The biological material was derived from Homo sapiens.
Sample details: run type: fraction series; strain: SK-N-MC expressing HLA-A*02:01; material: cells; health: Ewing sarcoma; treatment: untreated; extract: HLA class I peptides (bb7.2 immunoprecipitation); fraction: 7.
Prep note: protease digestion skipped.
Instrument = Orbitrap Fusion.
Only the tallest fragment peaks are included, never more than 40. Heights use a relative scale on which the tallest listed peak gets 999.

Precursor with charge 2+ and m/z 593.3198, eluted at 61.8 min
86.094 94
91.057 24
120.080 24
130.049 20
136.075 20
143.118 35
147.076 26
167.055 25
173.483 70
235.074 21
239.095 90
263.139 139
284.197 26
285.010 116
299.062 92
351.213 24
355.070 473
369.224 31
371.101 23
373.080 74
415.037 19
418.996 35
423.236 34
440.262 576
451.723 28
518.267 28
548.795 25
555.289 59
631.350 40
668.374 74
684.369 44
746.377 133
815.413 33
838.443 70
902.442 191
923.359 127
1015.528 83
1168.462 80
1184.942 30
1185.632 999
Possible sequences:
- GLISM[Oxidation]IDPPRA	high, 99%
Modifications: oxidation on M5; Formula: C51H88N14O16S; Bond coverage: 7 of 10; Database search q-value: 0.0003; Precursor neutral mass: 1184.625 Da
Annotation: L/I immonium = 86.094; a2 = 143.118; b3 = 284.197; internal PPR = 351.213; y4-NH3 = 423.236; y4 = 440.262; y8^2 = 451.723; b5 = 518.267; b10^2 = 548.795; y5 = 555.289; b6 = 631.350; y6 = 668.374; b7 = 746.377; y7 = 815.413; y8-CH4SO = 838.443; y8 = 902.442; y9 = 1015.528; parent = 1185.632